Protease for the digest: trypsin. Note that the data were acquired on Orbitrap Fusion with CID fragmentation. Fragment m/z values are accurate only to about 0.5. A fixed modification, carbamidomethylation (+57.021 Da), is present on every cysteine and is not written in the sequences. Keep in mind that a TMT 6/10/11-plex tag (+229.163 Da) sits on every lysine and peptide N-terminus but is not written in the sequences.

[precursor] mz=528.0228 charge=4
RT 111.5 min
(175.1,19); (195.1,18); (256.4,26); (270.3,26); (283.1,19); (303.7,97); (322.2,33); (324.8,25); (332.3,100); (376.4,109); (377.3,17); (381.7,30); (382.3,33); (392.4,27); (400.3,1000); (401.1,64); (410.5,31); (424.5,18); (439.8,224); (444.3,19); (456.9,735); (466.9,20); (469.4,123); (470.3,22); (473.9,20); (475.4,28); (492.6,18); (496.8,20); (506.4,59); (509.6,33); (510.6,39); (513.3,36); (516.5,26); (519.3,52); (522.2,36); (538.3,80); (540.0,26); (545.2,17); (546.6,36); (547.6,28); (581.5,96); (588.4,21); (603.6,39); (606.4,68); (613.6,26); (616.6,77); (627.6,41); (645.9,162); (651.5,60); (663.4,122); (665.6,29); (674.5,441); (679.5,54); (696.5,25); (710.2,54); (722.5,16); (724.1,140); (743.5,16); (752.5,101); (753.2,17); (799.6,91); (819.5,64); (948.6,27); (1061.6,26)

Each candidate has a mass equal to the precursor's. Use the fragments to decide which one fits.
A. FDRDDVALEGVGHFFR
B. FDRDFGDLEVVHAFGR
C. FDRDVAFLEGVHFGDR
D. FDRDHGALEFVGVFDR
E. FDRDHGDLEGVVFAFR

Answer: A
How many b and y ions does each candidate match? 25 for A, 9 for B, 10 for C, 9 for D and 10 for E.

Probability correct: 99%
Fragment matches: {"y4 2+": 303.7, "y2": 322.2, "b3 2+": 324.8, "y5 2+": 332.3, "b5 2+": 439.8, "y3": 469.4, "y3 isotope": 470.3, "b8 2+": 581.5, "y4-H2O": 588.4, "y4": 606.4, "y11 2+": 616.6, "b9 2+ or b15 3+": 645.9, "y5": 663.4, "b11 2+": 724.1, "b12 2+": 752.5, "y7": 819.5, "y8": 948.6, "y9": 1061.6}